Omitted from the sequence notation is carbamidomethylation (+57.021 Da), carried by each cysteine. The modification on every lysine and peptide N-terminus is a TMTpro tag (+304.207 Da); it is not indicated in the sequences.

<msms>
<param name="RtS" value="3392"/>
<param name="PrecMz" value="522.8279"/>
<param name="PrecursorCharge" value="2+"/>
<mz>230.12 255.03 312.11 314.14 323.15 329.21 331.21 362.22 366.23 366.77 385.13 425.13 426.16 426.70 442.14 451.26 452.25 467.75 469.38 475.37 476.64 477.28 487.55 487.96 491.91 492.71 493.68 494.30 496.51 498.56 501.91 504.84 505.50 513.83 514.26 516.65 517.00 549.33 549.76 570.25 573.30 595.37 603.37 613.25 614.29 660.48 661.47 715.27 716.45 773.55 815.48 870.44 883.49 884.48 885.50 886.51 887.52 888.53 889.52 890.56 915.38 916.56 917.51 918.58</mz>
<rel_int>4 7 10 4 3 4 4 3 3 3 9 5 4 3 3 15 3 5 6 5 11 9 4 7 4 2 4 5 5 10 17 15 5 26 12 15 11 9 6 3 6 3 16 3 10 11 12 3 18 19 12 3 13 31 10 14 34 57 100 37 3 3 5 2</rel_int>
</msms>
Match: GIQLGPR
Confidence: 0.85
Alternative assignments: GLQLGPR (confidence 0.05)
The I/L forms fit the peaks equally well.
Precursor mass error: +0.0 ppm | Explained intensity: 15% | Backbone bonds with an ion: 6 of 6 | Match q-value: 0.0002 | Precursor neutral mass: 1043.641 Da | Order not fixed by the main ion series: none
Fragment assignments (first sequence): 312.11 [y3-NH3] | 329.21 [y3] | 362.22 [b1] | 442.14 [y4] | 475.37 [b2] | 513.83 [prec-H2O++] | 570.25 [y5] | 603.37 [b3] | 716.45 [b4] | 773.55 [b5] | 870.44 [b6]

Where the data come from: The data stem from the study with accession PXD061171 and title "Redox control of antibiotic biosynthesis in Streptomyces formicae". Species sampled: Streptomyces formicae. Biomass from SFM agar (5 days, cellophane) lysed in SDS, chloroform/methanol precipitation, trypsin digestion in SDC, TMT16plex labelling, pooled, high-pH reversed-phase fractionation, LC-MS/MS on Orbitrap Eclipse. Sample details: material: whole-cell biomass; medium: SFM agar; time: 5 days growth. The digestion used trypsin. Instrument used: Orbitrap Eclipse. Fragmentation used: CID. Fragment m/z values are accurate only to about 0.5.